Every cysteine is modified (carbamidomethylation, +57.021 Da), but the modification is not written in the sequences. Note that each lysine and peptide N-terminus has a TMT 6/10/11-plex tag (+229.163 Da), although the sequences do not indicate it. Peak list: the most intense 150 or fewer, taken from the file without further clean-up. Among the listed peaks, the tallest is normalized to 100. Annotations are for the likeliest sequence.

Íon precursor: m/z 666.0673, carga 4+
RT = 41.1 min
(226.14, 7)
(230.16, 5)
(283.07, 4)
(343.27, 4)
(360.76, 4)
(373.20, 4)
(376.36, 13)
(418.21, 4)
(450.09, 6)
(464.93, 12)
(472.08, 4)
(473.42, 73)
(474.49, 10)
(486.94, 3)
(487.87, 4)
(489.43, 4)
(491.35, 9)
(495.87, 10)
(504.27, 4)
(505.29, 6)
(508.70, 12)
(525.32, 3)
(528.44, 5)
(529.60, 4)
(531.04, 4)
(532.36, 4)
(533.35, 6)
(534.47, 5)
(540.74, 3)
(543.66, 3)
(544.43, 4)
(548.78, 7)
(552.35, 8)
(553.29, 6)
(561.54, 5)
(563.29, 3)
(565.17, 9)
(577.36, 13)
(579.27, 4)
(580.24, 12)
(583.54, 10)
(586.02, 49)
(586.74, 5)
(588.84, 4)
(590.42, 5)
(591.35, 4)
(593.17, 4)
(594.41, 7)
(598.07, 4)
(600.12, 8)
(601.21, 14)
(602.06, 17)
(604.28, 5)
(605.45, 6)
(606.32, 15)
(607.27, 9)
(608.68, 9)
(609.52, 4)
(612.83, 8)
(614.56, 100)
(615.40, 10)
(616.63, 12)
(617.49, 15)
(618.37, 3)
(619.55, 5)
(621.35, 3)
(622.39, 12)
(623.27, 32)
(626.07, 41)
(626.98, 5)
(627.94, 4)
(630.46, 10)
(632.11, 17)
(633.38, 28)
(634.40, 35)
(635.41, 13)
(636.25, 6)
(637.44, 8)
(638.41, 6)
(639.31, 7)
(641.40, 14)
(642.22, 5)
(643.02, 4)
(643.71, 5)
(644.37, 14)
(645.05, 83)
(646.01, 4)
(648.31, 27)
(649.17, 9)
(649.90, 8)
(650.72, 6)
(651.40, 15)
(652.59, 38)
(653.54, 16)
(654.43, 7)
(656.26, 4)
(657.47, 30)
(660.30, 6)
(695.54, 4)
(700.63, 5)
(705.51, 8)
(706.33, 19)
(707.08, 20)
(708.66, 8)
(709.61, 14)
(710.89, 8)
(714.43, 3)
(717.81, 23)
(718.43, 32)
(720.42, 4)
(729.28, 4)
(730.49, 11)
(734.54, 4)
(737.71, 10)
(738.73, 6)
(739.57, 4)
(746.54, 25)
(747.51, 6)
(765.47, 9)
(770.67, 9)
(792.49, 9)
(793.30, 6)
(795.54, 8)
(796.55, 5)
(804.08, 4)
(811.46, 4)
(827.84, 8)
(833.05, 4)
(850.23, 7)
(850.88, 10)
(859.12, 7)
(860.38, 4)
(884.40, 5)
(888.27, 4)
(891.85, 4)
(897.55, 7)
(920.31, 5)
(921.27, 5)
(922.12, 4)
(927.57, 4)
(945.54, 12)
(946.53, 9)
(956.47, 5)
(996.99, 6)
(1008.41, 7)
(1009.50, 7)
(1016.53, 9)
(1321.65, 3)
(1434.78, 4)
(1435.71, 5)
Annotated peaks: y1 376.36 | b2 418.21 | y6(2+) 473.42 | y2 491.35 | b3 533.35 | y8(2+) 586.02 | b4 590.42 | y3 606.32 | y9(2+) 614.56 | b10(2+) 626.07 | b11-H2O(2+) 652.59 | y11(2+) 706.33 | b12(2+) 717.81 | b13(2+) 746.54 | y12(2+) 770.67 | b6 792.49 | y6 945.54 | y6 iso1 946.53 | b8 1008.41 | b11 1321.65 | b12 1434.78
Call: GMN[+0.9840]GDSSENQALGPQPNQDDK
Confidence in the match: probable
Not ruled out: n/a
Modifications: deamidation on N3 | Formula: C102[13C]8H175N29[15N]2O43S | Precursor mass error: +0.4 ppm | Intensity explained: 30% | Backbone bonds with an ion: 14 of 20 | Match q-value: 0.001 | Protein: Beta/gamma crystallin domain-containing protein 1 (CRYBG1, Q9Y4K1) | Position in protein: 766-786

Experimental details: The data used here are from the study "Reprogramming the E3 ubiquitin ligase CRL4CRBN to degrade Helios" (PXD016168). This one is from Homo sapiens. Sample details: run type: fraction series; strain: Jurkat; material: cells; health: T-cell acute lymphoblastic leukemia cell line; time: 4 hours; tmt channels: vehicle (DMSO) x3, ALV1 1 µM, ALV2 1 µM; fraction: 11. For digestion, trypsin was used. Measured on Orbitrap Fusion Lumos (CID). Low-resolution MS/MS; allow 0.5 m/z on fragment masses.